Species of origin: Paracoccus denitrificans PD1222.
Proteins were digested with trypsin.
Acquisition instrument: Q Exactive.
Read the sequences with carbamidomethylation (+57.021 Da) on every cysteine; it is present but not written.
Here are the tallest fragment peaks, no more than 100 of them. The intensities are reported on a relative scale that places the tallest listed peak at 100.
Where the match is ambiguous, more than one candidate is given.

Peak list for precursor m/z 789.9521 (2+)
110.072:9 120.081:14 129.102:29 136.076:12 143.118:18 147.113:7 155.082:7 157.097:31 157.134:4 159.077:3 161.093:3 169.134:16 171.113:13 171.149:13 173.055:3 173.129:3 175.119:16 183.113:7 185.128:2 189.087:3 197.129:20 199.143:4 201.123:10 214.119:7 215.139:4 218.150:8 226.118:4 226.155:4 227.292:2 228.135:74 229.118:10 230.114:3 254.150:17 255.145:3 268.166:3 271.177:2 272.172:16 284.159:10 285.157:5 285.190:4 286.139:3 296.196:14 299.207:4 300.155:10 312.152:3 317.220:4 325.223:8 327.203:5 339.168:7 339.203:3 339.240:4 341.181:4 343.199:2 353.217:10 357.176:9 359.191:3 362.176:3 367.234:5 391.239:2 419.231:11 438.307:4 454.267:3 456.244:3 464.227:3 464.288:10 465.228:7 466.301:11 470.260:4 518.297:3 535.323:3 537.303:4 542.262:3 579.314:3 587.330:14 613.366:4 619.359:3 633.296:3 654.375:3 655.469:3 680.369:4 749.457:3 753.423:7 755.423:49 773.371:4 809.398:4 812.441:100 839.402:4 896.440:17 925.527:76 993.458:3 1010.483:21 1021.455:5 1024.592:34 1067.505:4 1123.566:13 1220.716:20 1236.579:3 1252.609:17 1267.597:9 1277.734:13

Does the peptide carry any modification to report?
No, there is none to report.

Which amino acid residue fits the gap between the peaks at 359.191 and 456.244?
The gap comes to 97.053. The residue that fits is proline (P), residue mass 97.053.

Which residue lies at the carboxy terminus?
R, arginine.

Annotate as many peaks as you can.
ion	m/z
y1 +R	175.119
y2 +P	272.172
y5 +PAF	587.330
y7 +PA	755.423
y8 +G	812.441
y9 +L	925.527
y10 +V	1024.592
y12 +PV	1220.716
y13 +G	1277.734
b2 +TS	189.087
b4 +LG	359.191
b5 +P	456.244
b7 +VV	654.375
y2-17	255.145
b3-18	284.159
b4-18	341.181
b6-18	537.303
b8-18	749.457
a2	161.093
internal GPA	226.118
internal GPV	254.150
internal LGP	268.166
internal PVV	296.196
internal LGPA	339.203
internal GPVV	353.217
internal LGPV	367.234
internal PVVLG	466.301
imm(F)	120.081

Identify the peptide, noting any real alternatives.
- TSLGPVVLGPAPAFPR | 99%

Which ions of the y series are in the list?
y1, y2, y5, y7, y8, y9, y10, y12 and y13.

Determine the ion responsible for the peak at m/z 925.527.
Peak at m/z 925.527, assigned y9: the last 9 residues (LGPAPAFPR), charge 1+.